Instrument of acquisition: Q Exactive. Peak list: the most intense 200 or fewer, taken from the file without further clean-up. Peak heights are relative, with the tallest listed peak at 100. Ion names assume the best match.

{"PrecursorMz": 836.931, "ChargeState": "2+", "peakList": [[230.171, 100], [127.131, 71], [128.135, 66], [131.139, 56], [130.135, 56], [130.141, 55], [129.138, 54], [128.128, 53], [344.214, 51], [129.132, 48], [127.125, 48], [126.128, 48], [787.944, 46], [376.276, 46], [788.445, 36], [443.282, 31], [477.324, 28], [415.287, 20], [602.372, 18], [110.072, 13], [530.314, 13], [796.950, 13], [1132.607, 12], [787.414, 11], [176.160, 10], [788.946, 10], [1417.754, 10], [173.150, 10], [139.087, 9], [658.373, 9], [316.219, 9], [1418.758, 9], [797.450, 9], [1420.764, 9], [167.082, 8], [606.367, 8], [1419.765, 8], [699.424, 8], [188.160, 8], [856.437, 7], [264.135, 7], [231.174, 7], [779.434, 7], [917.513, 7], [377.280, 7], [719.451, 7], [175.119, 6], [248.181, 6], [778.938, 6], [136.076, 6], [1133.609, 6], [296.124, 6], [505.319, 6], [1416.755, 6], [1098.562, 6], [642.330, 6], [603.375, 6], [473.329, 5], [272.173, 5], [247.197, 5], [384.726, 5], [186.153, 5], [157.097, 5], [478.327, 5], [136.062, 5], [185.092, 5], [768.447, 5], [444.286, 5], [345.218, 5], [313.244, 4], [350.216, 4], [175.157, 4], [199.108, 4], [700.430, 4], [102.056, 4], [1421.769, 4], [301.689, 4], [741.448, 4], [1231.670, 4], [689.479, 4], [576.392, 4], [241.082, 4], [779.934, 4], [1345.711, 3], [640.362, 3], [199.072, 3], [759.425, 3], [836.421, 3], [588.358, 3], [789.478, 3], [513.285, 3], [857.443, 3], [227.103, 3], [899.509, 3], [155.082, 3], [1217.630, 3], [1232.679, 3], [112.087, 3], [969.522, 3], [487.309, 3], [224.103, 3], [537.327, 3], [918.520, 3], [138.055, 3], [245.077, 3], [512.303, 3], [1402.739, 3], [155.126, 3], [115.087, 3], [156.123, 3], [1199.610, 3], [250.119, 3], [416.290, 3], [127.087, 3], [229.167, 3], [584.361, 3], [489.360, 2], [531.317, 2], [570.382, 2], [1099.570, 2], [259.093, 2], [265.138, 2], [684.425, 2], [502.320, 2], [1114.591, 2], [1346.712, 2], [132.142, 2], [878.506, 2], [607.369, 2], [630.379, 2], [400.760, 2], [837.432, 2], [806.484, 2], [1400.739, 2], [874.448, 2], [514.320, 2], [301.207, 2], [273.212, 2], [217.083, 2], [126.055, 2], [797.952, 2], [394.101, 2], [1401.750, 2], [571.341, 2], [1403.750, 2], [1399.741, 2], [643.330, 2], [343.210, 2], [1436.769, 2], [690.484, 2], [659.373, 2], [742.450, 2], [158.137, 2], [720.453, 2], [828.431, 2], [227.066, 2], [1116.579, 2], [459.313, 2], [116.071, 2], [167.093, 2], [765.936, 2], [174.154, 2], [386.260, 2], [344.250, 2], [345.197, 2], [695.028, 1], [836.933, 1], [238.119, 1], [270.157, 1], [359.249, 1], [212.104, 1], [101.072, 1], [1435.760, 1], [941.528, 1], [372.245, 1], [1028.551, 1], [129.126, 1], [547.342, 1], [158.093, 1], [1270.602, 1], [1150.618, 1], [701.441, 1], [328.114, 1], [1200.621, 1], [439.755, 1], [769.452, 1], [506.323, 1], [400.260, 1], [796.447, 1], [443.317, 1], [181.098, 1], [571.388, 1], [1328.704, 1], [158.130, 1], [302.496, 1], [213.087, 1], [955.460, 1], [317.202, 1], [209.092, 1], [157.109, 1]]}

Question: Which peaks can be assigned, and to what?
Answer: 101.072 is Imm-Q; 102.056 is Imm-E; 126.128 is tag reporter; 127.125 is tag reporter; 127.131 is tag reporter; 128.128 is tag reporter; 128.135 is tag reporter; 129.126 is tag reporter; 129.132 is tag reporter; 129.138 is tag reporter; 130.135 is tag reporter; 130.141 is tag reporter; 131.139 is tag reporter; 132.142 is tag reporter M+1; 230.171 is cleaved tag; 231.174 is cleaved tag M+1; 316.219 is a1; 344.214 is b1; 345.218 is b1 M+1; 359.249 is y1-NH3; 376.276 is y1; 377.280 is y1 M+1; 415.287 is a2; 416.290 is a2 M+1; 443.282 is b2; 444.286 is b2 M+1; 459.313 is y2-H2O; 477.324 is y2; 478.327 is y2 M+1; 502.320 is a3; 512.303 is b3-H2O; 513.285 is b3-NH3; 530.314 is b3; 531.317 is b3 M+1; 588.358 is y3-H2O; 606.367 is y3; 607.369 is y3 M+1; 630.379 is a4; 640.362 is b4-H2O; 658.373 is b4; 659.373 is b4 M+1; 701.441 is y4-H2O; 719.451 is y4; 720.453 is y4 M+1; 759.425 is a5; 787.414 is b5; 787.944 is precursor-H3PO4^2+; 788.445 is precursor-H3PO4^2+ M+1; 788.946 is precursor-H3PO4^2+ M+2; 836.933 is precursor^2+; 837.432 is precursor^2+ M+1; 856.437 is b6-H3PO4; 857.443 is b6-H3PO4 M+1; 917.513 is y6-H3PO4; 918.520 is y6-H3PO4 M+1; 969.522 is b7-H3PO4; 1098.562 is b8-H3PO4; 1099.570 is b8-H3PO4 M+1; 1132.607 is y8-H3PO4; 1133.609 is y8-H3PO4 M+1; 1199.610 is b9-H3PO4; 1200.621 is b9-H3PO4 M+1; 1231.670 is y9-H3PO4; 1232.679 is y9-H3PO4 M+1

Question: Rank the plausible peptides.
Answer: [TMT6plex]-NVSQES[Phospho]LETK[TMT6plex]
Posterior probability: 0.99

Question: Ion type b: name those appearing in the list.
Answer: b1, b2, b3, b4 and b5.